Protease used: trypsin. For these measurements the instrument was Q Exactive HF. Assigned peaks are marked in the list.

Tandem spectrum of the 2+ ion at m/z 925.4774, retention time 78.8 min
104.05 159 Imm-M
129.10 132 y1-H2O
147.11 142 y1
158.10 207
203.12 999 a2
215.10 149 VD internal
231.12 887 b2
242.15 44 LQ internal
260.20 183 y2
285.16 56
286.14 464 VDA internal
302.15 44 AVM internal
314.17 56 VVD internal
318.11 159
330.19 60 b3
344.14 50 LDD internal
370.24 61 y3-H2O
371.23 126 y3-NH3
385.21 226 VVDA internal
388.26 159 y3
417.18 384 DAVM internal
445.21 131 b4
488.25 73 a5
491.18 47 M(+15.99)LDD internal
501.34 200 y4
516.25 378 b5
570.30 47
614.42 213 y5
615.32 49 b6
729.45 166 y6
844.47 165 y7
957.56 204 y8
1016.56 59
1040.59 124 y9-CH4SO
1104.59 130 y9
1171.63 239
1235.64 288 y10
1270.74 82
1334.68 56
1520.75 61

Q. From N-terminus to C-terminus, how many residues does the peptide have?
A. Number of residues: 16.

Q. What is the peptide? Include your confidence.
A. MVVDAVMM(+15.99)LDDLLQLK - 0.95

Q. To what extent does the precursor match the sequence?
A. m/z calculated: 925.4772. Resulting error: +0.2 ppm.

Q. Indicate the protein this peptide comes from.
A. T-complex protein 1 subunit eta (CCT7, Q99832), residues 178 to 193.